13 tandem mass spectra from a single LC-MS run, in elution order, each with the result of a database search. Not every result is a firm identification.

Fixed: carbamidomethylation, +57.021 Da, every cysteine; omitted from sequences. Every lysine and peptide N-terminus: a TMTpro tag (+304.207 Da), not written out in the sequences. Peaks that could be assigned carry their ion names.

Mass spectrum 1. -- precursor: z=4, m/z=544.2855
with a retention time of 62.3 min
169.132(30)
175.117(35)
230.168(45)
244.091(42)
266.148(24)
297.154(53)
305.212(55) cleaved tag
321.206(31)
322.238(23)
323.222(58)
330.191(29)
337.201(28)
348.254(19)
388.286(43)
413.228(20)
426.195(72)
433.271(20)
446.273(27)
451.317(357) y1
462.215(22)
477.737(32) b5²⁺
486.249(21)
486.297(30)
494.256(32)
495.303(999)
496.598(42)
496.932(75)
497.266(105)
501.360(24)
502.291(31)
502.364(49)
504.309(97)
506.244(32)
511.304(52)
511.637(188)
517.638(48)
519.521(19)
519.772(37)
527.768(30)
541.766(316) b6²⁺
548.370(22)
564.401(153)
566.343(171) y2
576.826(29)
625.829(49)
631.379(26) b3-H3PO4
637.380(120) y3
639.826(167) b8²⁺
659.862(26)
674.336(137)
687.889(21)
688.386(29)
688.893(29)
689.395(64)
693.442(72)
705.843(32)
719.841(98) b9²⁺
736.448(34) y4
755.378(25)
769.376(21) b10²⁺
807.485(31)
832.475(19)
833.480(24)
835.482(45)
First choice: TRS(ph)PQQPVCVADK [high]; alternatively T(ph)RSPQQPVCVADK [very low]
Same sequence; the site is what is uncertain.
Mods: phosphorylation on S3
Neutral mass: 2173.113 Da

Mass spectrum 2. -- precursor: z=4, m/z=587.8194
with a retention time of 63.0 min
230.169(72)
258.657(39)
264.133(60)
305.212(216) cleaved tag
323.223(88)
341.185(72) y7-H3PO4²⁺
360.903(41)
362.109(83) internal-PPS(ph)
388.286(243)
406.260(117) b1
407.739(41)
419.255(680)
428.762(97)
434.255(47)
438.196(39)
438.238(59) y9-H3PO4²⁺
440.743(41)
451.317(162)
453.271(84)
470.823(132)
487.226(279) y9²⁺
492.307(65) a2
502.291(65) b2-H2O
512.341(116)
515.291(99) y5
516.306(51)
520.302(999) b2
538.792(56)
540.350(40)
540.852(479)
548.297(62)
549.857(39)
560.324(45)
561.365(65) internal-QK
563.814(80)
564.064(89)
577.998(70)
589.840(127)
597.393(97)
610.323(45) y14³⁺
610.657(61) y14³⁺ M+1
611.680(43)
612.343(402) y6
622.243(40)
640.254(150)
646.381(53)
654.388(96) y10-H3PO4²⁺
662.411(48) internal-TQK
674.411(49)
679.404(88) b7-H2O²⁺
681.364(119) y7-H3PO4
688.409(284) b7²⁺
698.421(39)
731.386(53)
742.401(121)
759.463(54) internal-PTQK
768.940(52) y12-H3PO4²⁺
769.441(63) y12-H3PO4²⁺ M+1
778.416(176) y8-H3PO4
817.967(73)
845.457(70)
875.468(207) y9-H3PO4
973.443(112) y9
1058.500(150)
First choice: TNPPTQKPPS(ph)PPVSGR [very high]
Mods: phosphorylation on S10
Neutral mass: 2347.248 Da

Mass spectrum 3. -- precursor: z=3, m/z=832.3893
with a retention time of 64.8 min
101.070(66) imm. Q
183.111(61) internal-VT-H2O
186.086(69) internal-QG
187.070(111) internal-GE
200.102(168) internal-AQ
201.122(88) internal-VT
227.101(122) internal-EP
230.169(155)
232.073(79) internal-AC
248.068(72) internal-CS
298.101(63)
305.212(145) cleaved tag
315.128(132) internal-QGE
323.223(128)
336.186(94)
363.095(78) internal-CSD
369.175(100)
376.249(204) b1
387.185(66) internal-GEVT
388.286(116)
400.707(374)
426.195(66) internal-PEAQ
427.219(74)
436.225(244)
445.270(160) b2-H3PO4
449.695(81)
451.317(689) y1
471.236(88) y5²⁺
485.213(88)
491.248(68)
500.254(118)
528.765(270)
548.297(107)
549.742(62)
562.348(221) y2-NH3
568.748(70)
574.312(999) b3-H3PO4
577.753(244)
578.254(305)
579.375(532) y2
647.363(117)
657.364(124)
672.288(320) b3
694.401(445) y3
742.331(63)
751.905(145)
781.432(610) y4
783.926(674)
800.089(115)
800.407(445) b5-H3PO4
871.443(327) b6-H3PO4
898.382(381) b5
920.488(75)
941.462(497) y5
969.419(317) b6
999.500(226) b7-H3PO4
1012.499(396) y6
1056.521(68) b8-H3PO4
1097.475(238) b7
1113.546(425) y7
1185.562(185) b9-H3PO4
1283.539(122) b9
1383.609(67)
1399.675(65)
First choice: AS(ph)EPEAQGEVTACSDQK [very high]
Mods: phosphorylation on S2
Neutral mass: 2494.146 Da

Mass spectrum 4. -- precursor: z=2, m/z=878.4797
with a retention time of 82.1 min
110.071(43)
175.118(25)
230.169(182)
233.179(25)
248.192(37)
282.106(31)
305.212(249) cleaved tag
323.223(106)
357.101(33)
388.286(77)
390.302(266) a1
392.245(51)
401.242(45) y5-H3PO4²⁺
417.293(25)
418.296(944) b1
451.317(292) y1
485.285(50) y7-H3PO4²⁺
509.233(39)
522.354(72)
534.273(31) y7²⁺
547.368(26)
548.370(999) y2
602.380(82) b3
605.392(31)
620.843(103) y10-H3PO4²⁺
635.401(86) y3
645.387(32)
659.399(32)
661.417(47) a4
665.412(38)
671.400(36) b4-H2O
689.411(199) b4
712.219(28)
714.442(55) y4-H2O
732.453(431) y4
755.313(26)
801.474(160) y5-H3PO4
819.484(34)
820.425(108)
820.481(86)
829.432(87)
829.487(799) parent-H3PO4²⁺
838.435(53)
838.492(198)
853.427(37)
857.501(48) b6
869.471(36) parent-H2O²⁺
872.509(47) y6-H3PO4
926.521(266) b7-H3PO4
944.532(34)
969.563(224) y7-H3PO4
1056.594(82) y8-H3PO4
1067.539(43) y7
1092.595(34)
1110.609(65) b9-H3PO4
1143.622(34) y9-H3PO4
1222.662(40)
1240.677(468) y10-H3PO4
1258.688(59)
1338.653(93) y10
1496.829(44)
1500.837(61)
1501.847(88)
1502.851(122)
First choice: LPSSPAS(ph)PSPK [very high]
Mods: phosphorylation on S7
Neutral mass: 1754.945 Da

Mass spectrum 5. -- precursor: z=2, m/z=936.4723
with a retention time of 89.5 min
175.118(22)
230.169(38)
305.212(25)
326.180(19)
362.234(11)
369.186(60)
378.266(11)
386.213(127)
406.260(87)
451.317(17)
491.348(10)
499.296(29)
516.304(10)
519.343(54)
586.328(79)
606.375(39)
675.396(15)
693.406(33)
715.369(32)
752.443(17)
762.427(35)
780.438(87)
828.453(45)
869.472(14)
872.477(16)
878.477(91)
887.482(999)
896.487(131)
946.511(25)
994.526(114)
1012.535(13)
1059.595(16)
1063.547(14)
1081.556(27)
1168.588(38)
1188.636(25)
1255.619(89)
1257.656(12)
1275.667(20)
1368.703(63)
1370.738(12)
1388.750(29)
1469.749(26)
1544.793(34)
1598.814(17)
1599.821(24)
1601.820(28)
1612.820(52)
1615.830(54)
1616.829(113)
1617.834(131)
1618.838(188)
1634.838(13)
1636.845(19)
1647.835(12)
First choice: no reliable match
Neutral mass: 1870.930 Da

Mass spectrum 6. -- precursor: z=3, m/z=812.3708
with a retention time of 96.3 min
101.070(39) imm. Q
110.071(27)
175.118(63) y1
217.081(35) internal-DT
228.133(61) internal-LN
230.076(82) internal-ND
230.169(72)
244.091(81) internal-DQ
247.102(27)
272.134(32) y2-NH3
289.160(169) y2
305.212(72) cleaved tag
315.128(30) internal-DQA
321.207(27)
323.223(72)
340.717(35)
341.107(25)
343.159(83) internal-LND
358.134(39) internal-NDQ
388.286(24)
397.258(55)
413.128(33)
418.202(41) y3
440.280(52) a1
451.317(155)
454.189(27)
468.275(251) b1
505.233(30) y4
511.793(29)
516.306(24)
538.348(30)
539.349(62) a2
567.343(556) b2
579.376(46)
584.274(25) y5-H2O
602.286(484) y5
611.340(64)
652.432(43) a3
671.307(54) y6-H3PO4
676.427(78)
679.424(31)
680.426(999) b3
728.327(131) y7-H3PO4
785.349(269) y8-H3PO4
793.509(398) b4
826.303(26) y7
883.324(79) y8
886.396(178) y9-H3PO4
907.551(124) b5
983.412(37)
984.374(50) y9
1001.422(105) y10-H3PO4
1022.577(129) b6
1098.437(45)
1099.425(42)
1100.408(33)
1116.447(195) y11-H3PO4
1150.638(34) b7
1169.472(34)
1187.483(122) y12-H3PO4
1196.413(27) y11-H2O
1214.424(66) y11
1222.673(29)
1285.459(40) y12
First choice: YVLLNDQADDTGGS(ph)PSENR [very high]
Mods: phosphorylation on S14
Neutral mass: 2434.091 Da

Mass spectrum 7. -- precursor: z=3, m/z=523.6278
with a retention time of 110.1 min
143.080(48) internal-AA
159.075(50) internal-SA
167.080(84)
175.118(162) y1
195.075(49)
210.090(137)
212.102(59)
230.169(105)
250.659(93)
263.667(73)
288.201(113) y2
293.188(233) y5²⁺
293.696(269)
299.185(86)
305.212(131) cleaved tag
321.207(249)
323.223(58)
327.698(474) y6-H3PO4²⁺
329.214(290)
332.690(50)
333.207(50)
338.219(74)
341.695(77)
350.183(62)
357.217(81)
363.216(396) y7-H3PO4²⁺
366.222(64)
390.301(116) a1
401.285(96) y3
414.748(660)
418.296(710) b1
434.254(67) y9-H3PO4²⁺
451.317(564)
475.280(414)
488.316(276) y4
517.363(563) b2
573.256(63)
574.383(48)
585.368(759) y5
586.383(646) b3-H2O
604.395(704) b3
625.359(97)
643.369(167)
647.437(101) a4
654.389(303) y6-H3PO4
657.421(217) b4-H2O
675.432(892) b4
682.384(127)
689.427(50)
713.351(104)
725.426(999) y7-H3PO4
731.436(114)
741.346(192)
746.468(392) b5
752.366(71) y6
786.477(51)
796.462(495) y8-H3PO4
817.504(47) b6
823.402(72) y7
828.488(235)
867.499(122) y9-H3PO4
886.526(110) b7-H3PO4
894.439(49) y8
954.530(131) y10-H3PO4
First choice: LVSAAAS(ph)PSLIR [very high]
Mods: phosphorylation on S7
Neutral mass: 1567.862 Da

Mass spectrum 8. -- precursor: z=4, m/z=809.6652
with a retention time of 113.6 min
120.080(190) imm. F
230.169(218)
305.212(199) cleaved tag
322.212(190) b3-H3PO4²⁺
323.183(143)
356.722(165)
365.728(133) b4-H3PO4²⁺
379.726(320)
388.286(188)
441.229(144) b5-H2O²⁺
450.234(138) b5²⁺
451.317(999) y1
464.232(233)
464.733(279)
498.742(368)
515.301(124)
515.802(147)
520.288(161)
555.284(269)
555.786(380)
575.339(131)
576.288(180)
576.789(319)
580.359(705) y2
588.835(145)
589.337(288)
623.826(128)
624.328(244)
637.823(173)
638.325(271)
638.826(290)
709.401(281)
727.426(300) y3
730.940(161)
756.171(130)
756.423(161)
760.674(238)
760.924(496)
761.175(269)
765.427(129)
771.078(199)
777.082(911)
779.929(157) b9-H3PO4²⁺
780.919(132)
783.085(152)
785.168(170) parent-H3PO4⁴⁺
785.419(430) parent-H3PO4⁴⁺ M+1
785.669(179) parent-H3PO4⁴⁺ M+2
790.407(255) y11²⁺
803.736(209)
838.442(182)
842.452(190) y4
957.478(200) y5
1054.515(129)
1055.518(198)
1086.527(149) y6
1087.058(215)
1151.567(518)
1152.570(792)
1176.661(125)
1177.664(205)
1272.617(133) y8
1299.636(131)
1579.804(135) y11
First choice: RLS(ph)SAS(ph)TGKPPLSVEDDFEK [low]; alternatively RLS(ph)SAST(ph)GKPPLSVEDDFEK [very low]; alternatively RLS(ph)S(ph)ASTGKPPLSVEDDFEK [very low]; alternatively RLSS(ph)AS(ph)TGKPPLSVEDDFEK [very low]
Same sequence; the site is what is uncertain.
Neutral mass: 3234.632 Da

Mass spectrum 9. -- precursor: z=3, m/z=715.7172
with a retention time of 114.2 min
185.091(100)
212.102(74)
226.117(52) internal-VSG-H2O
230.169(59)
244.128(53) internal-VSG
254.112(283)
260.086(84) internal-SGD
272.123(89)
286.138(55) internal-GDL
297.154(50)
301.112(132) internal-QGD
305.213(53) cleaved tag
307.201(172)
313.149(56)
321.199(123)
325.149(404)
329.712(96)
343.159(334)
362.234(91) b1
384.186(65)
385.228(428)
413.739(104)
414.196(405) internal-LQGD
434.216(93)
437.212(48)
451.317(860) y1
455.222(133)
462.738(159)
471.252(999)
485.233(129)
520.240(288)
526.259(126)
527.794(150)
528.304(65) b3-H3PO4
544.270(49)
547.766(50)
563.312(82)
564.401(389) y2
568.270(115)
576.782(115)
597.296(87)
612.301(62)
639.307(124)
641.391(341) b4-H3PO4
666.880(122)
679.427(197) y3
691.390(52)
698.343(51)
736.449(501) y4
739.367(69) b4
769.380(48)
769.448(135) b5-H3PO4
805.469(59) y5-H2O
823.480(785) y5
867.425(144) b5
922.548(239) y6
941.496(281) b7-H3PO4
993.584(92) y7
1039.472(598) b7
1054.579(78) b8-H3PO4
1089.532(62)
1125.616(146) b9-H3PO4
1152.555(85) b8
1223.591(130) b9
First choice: GPS(ph)LQGDLAVSGDIK [very high]
Mods: phosphorylation on S3
Neutral mass: 2144.130 Da

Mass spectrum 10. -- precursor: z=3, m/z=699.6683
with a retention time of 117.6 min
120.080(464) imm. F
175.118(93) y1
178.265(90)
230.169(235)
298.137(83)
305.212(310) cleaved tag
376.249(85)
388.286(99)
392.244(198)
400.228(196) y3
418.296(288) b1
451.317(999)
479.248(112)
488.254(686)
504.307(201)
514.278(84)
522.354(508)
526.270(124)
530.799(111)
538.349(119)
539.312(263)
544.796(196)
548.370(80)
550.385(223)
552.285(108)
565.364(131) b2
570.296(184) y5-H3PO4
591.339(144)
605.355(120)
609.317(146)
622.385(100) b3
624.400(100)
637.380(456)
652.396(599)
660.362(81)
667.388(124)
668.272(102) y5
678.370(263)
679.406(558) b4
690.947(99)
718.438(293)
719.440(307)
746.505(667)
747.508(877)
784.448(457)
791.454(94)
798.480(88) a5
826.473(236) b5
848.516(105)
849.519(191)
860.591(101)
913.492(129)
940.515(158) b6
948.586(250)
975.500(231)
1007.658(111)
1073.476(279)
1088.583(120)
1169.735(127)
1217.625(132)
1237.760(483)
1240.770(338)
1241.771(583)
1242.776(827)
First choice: LFGGFNSSDTVTS(ph)PQR [moderate]; alternatively LFGGFNSSDTVT(ph)SPQR [very low]
Same sequence; the site is what is uncertain.
Neutral mass: 2095.983 Da

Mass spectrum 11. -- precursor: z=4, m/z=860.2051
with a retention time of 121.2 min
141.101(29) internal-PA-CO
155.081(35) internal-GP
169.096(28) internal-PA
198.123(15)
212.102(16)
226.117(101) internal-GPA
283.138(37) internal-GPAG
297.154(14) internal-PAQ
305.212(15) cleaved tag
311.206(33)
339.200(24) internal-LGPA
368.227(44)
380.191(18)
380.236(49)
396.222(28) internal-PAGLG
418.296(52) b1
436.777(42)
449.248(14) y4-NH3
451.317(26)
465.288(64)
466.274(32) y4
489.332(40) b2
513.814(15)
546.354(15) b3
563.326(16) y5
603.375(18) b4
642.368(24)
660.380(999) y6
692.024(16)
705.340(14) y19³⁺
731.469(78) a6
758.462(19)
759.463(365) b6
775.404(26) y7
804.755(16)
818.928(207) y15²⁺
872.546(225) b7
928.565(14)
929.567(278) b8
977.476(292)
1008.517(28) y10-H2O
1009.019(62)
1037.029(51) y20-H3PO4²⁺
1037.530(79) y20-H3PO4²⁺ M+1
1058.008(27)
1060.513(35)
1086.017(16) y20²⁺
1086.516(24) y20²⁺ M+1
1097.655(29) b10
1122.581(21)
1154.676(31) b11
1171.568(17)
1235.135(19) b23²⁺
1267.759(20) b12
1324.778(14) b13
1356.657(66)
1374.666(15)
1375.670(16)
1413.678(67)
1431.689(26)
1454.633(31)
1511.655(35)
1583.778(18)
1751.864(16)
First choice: LAGGGVLGPAGLGPAQT(ph)PPYRPGPPDPPPPPR [high]
Mods: phosphorylation on T17
Neutral mass: 3436.791 Da

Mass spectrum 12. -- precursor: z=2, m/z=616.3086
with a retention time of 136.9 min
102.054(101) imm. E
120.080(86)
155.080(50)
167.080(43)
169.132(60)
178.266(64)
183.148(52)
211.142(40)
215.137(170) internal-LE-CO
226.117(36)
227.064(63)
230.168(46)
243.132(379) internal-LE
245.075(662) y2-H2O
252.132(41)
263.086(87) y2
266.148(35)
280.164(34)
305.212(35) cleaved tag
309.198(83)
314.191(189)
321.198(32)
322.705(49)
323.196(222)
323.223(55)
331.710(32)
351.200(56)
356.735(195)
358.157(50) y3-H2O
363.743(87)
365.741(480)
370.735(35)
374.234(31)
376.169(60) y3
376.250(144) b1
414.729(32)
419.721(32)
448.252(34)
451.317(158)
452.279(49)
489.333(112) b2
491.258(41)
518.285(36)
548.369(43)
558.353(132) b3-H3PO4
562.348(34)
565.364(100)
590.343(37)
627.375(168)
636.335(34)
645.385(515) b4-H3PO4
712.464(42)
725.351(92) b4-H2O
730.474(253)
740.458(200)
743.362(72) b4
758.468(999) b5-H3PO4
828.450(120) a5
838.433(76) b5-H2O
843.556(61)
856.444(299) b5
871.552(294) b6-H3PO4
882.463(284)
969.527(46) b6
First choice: ALS(ph)SILED [very high]
Mods: phosphorylation on S3
Neutral mass: 1230.603 Da

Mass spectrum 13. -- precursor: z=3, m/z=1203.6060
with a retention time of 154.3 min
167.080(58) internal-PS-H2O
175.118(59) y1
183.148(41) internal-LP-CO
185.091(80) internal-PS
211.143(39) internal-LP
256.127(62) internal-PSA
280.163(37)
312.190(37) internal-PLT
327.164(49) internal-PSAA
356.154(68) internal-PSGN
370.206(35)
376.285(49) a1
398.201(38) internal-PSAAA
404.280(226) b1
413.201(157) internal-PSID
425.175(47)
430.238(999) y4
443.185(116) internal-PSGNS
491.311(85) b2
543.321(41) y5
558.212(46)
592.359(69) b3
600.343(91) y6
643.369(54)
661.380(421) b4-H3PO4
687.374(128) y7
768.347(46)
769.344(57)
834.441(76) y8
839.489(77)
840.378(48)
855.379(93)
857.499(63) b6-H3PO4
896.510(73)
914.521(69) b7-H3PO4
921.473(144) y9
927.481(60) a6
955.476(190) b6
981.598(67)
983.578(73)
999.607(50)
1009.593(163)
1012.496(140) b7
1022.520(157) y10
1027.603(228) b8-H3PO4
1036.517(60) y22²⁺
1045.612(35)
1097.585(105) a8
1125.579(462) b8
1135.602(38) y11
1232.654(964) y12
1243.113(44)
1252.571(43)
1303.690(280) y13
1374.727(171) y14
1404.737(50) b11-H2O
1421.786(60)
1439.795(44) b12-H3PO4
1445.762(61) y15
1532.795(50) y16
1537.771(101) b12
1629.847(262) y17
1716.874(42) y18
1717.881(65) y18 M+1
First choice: VSTS(ph)PVGLPSIDPSGNSPSAAAPLTSFSGIPGTR [very high]
Mods: phosphorylation on S4
Neutral mass: 3607.796 Da

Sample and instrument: Recorded for this sample: fraction: 6. Proteolytic enzyme: trypsin. Fragmentation: HCD.